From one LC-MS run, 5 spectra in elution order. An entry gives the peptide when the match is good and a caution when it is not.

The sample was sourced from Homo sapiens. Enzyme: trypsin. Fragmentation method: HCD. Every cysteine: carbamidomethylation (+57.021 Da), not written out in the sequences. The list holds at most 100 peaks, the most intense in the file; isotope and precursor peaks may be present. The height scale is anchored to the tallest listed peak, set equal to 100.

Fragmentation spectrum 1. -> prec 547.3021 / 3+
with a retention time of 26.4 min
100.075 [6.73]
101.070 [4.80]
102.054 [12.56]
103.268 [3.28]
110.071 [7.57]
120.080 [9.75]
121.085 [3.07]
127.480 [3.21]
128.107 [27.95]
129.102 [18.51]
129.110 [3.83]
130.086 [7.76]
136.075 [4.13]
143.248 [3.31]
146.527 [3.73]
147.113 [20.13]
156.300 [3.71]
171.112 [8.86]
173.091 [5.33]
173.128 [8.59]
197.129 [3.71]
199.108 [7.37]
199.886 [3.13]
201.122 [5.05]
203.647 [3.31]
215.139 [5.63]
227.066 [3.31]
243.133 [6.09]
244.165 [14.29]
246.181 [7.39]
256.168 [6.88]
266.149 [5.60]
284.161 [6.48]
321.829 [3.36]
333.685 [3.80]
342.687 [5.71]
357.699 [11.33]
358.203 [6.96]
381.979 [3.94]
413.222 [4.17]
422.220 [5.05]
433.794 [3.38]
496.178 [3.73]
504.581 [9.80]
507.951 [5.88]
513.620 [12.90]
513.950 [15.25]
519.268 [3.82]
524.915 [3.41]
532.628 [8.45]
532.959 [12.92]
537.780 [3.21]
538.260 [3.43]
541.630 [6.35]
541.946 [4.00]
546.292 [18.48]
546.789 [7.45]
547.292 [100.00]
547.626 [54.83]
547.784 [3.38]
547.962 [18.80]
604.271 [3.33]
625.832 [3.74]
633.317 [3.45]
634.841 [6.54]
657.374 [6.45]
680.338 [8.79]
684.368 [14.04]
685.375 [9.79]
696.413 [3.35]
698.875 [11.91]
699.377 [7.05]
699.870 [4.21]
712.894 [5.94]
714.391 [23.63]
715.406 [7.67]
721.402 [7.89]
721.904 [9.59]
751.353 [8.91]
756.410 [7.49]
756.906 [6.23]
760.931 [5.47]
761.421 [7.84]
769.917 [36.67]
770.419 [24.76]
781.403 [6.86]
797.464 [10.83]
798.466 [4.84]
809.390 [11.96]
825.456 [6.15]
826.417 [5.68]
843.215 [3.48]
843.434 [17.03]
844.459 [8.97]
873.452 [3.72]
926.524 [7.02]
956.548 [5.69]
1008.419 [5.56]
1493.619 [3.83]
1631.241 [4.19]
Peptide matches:
#1 TPERLSLEGERQPK [90%]
Theoretical neutral mass: 1638.8689 Da; Neutral mass: 1638.884 Da
Ions assigned: y1 (147.113); y2 (244.165); y5 (657.374); y6 (714.391); y6²⁺ (357.699); y7 (843.434); y7²⁺ (422.220); y12²⁺ (721.402); y13²⁺ (769.917); b2 (199.108); b6 (684.368); b6²⁺ (342.687); b7 (797.464); b11²⁺ (634.841); b12²⁺ (698.875); y1-H2O (129.102); y1-NH3 (130.086); y7-NH3 (826.417); y7-H2O²⁺ (413.222); b6-H2O²⁺ (333.685); b11-H2O²⁺ (625.832); a2 (171.112); prec-NH3³⁺ (541.630); imm(Q) (101.070); imm(E) (102.054); y6²⁺+i (358.203); b6+i (685.375); b12²⁺+i (699.377); y12²⁺+i (721.904); y13²⁺+i (770.419); b7+i (798.466)

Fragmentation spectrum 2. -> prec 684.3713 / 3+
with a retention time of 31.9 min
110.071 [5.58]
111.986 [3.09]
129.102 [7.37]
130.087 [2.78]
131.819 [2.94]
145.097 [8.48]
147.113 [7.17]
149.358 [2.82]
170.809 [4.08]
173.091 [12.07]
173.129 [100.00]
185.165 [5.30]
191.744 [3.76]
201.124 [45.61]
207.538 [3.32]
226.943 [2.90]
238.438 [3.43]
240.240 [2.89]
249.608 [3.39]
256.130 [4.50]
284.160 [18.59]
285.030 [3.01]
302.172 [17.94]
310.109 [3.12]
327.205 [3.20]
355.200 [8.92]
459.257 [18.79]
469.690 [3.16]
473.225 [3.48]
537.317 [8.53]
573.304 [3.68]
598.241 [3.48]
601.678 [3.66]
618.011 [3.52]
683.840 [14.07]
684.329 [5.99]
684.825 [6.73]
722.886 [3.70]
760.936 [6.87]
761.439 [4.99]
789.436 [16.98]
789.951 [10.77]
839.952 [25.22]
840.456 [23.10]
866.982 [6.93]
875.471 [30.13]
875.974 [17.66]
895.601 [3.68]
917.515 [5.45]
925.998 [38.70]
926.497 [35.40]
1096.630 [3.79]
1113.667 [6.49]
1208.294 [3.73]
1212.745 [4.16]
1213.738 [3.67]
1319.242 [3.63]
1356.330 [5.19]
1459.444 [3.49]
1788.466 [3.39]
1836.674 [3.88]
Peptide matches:
#1 SLTATGGNHVTARVLNPSGAK [90%]
Theoretical neutral mass: 2050.0919 Da; Neutral mass: 2050.092 Da
Ions assigned: y1 (147.113); y5 (459.257); y6 (573.304); y16²⁺ (789.436); y17²⁺ (839.952); y18²⁺ (875.471); y19²⁺ (925.998); b2 (201.124); b3 (302.172); y1-H2O (129.102); y1-NH3 (130.087); y4-NH3²⁺ (173.091); b3-H2O (284.160); b4-H2O (355.200); a2 (173.129); int. VLN (327.205); imm(H) (110.071); y17²⁺+i (840.456); y18²⁺+i (875.974); y19²⁺+i (926.497)

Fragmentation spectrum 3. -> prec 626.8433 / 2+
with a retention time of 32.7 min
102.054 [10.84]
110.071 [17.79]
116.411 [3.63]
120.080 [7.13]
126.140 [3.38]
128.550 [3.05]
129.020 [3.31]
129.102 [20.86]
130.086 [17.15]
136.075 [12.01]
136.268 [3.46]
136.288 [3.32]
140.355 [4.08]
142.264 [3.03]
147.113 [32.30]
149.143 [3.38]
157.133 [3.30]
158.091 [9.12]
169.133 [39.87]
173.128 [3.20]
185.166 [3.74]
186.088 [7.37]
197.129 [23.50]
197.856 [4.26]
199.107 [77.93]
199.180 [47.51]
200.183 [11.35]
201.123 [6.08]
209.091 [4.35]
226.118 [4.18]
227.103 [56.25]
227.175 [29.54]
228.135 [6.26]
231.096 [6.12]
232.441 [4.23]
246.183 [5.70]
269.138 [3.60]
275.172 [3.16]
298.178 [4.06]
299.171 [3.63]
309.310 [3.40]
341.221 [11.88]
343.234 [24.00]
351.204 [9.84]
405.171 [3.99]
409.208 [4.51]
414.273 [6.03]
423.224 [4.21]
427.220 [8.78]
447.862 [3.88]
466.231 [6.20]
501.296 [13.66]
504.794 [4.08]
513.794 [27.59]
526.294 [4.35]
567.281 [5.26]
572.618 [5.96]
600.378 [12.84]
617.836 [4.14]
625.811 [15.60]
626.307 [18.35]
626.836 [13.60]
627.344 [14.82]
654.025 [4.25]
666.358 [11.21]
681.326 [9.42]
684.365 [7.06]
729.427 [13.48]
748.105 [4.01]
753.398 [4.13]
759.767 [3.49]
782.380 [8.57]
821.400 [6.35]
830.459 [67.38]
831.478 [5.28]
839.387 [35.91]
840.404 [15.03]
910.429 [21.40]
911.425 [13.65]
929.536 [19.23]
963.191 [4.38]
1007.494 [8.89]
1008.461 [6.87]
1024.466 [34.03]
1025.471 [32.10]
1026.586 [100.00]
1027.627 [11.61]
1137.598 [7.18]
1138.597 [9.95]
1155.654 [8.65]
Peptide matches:
#1 PEPVTEVSAPVK [99%]
Theoretical neutral mass: 1251.6711 Da; Neutral mass: 1251.672 Da
Ions assigned: y1 (147.113); y2 (246.183); y3 (343.234); y4 (414.273); y5 (501.296); y6 (600.378); y7 (729.427); y8 (830.459); y9 (929.536); y10 (1026.586); y10²⁺ (513.794); b2 (227.103); b4 (423.224); b10 (1007.494); y1-H2O (129.102); y1-NH3 (130.086); y10-H2O²⁺ (504.794); y11-H2O (1137.598); y11-NH3 (1138.597); b2-H2O (209.091); b8-H2O (821.400); a2 (199.107); prec-H2O²⁺ (617.836); int. PV-CO (169.133); int. VT-CO (173.128); int. PV (197.129); int. VT (201.123); int. TE (231.096); int. PVT (298.178); int. EPVT (427.220); imm(E) (102.054)

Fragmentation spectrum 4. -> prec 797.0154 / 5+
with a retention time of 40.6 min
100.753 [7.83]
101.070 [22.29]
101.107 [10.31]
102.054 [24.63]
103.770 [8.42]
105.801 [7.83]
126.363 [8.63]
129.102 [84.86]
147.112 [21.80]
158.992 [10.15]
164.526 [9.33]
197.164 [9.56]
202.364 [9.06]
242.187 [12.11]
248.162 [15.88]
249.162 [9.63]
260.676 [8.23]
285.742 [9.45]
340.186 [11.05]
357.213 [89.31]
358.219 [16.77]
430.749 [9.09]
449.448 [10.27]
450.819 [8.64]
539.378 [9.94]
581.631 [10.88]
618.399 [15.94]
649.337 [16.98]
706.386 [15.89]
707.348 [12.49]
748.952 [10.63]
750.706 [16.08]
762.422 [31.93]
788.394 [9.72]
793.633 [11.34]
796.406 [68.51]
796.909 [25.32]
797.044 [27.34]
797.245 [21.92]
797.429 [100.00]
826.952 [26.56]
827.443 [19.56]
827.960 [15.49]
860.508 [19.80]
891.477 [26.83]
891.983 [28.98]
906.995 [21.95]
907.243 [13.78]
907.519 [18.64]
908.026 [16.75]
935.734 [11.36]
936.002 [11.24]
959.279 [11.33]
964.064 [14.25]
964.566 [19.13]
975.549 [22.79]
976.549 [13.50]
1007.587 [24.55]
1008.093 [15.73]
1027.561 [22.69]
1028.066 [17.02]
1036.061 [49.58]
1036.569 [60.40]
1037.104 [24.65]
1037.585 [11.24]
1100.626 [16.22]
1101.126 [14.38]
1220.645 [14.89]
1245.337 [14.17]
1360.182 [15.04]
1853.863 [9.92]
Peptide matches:
#1 KLDPAQSASRENLLEEQ[Deamidated]GSIALRQEQIDNQTRITK [30%]
#2 KLDPAQSASRENLLEEQGSIALRQEQIDNQTRITK at M+1 [25%]
#3 KLDPAQSASRENLLEEQGSIALRQ[Deamidated]EQIDNQTRITK [10%]
#4 KLDPAQSASRENLLEEQGSIALRQEQ[Deamidated]IDNQTRITK [10%]
#5 something unlisted [25%]
Neutral mass: 3980.041 Da
Ions assigned under the best match: y1 (147.112); y2 (248.162); y5 (618.399); y7 (860.508); y7²⁺ (430.749); y15²⁺ (907.519); y18²⁺ (1036.061); b2 (242.187); b3 (357.213); b12²⁺ (649.337); b14²⁺ (762.422); b15²⁺ (826.952); b16²⁺ (891.477); b33³⁺ (1245.337); y1-H2O (129.102); y18-NH3²⁺ (1027.561); y21-H2O²⁺ (1220.645); b3-NH3 (340.186); a1 (101.107); imm(Q) (101.070); imm(E) (102.054); b3+i (358.219); b16²⁺+i (891.983); y15²⁺+i (908.026); y18-NH3²⁺+i (1028.066); y18²⁺+i (1036.569)

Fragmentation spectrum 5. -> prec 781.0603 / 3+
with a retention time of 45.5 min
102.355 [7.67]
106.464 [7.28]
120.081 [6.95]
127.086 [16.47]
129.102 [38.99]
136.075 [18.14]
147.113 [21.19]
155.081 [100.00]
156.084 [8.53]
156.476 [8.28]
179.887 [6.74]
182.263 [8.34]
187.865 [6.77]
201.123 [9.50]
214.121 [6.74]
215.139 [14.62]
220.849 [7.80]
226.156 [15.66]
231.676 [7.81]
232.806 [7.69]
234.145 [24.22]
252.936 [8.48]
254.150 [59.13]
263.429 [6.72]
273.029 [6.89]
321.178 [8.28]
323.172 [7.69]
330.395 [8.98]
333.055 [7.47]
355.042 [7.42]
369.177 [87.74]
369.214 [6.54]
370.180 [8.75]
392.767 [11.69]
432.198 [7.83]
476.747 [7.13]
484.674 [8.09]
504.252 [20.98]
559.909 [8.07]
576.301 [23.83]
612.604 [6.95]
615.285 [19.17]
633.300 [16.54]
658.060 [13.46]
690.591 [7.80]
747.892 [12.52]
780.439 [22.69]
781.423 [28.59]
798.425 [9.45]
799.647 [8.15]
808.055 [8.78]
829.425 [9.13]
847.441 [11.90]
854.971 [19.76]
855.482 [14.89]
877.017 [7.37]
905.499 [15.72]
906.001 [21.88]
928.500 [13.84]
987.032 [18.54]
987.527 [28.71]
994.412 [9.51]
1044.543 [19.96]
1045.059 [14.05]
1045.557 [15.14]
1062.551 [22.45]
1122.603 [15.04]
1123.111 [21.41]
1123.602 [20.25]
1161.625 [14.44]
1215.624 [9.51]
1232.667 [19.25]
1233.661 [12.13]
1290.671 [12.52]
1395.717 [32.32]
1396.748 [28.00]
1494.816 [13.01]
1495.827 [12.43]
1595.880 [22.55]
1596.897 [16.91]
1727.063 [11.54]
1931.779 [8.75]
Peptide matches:
#1 PGVDYTITVYAVTGRGDSPASSK [90%]
Theoretical neutral mass: 2340.1598 Da; Neutral mass: 2340.159 Da
Ions assigned: y1 (147.113); y2 (234.145); y3 (321.178); y6 (576.301); b2 (155.081); b3 (254.150); b4 (369.177); y1-H2O (129.102); a2 (127.086); a3 (226.156); imm(Y) (136.075); b2+i (156.084); b4+i (370.180)